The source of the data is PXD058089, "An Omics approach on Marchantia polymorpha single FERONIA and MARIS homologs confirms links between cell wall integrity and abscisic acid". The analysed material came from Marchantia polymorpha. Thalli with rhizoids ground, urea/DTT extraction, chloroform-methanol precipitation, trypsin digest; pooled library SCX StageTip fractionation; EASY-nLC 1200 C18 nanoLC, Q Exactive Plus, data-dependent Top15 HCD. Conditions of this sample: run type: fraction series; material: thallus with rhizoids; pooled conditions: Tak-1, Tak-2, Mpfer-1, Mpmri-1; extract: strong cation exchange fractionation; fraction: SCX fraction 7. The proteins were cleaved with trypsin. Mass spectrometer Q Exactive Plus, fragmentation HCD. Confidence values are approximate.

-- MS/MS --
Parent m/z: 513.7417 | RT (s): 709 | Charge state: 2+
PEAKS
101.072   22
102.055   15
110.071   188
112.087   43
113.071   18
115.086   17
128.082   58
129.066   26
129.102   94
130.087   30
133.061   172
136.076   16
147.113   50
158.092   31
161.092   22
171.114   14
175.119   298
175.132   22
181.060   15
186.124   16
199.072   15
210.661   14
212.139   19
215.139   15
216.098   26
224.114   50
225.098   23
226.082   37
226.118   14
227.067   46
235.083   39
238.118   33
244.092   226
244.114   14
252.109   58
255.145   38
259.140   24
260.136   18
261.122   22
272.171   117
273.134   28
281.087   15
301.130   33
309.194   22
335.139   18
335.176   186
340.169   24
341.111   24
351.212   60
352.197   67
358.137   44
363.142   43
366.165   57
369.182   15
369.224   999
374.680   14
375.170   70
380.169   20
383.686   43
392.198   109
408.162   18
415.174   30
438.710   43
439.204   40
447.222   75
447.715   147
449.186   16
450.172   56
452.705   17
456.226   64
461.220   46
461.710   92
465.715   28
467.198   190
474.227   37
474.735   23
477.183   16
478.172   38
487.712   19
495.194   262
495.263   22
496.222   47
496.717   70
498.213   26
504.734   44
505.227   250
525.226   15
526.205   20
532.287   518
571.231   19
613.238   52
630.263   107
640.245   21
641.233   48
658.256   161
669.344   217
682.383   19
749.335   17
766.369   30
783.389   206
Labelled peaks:
369.224	y3
532.287	y4
175.119	y1
495.194	b4
505.227	p-NH3²⁺
244.092	b2
669.344	y5
783.389	y6
467.198	a4
110.071	H immonium
335.176	y5²⁺
658.256	b5
447.715	y7-NH3²⁺
272.171	y2
392.198	y6²⁺
630.263	a5
352.197	y3-NH3
456.226	y7²⁺
351.212	y3-H2O
252.109	int(NH)
224.114	int(NH-CO)
641.233	b5-NH3
227.067	b2-NH3
358.137	b3
504.734	p-H2O²⁺
112.087	R-NH3 immonium
383.686	y6-NH3²⁺
255.145	y2-NH3
478.172	b4-NH3
226.082	b2-H2O
301.130	int(HY)
158.092	y1-NH3
766.369	y6-NH3
415.174	int(NHY)
273.134	int(HY-CO)
216.098	a2
341.111	b3-NH3
261.122	int(YP)
101.072	Q immonium
640.245	b5-H2O
380.169	int(QNH)
477.183	b4-H2O
136.076	Y immonium
Sequences that fit:
  DQNHYPPR - 0.99
Precursor error: +0.9 ppm
Intensity explained: 73%
Bond coverage: 7 of 7
Neutral mass: 1025.469 Da
Residues whose order the peaks leave open: none